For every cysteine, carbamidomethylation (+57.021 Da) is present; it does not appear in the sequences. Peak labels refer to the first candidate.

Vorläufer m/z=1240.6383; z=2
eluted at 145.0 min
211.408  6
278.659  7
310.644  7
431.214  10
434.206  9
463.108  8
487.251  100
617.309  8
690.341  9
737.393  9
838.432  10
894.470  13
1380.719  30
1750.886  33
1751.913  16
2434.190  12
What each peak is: y5 at 487.251, y17 at 1750.886, y13 at 1380.719, y8 at 838.432, b4 at 431.214, y7 at 737.393
Best match: TTLDWLGDVVSNLLDTHIPEGGK 90%
Modifications: none
Elemental formula: C110H174N28O37
Monoisotopic mass: 2479.2595 Da
Precursor mass error: +1.0 ppm
Share of listed intensity explained: 67%
Protein: Protein translocase subunit SecA (secA, Q6MR29)
Location: 662-684
Organism: Bdellovibrio bacteriovorus
Measured neutral mass: 2479.262 Da
Order taken from the database: T1-D4, W5-L6, G7-V10, S11-D15, H17-I18, P19-K23

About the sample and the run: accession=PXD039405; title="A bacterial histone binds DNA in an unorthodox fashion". Sample conditions: organism: Bdellovibrio bacteriovorus; material: cells; extract: whole cell extract; method: Q Exactive, HCD, 120 min gradient. Digestion of the proteins employed trypsin. MS2 fragmentation method: HCD.